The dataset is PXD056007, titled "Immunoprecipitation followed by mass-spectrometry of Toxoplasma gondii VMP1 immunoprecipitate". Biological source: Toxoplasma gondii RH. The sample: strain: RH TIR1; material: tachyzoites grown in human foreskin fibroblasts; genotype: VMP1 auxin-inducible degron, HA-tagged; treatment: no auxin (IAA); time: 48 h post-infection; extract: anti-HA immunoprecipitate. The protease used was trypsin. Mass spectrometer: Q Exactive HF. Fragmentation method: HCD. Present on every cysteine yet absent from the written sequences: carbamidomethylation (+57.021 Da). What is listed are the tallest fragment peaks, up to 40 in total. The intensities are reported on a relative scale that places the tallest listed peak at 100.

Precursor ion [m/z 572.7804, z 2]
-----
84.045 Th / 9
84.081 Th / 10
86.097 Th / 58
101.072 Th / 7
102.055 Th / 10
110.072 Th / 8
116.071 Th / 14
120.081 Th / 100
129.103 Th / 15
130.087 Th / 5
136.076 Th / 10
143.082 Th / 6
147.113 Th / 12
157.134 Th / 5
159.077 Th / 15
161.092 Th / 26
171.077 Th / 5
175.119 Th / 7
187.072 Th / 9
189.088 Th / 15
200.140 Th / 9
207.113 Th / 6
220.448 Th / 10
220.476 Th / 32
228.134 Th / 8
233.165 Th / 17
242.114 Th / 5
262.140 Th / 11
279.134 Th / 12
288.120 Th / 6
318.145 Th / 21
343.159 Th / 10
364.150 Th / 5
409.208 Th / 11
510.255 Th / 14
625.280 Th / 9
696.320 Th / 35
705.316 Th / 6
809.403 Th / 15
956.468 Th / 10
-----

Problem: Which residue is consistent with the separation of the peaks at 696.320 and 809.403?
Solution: Here the gap is 113.083, a match for leucine or isoleucine (L/I) with its residue mass of 113.084.

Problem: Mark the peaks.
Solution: {"y1 +K": 147.113, "y2 +D": 262.140, "y3 +F": 409.208, "y4 +T": 510.255, "y5 +D": 625.280, "y6 +A": 696.320, "y7 +I": 809.403, "y8 +F": 956.468, "b2 +TS": 189.088, "y1-18": 129.103, "y1-17": 130.087, "b2-18": 171.077, "b3-18": 318.145, "a2": 161.092, "int. AD-28": 159.077, "int. AD": 187.072, "int. ADT": 288.120, "int. DTF": 364.150, "K-17 immonium": 84.081, "L/I immonium": 86.097, "F immonium": 120.081}

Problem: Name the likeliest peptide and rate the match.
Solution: TSFIADTFDK
Conf.: 99%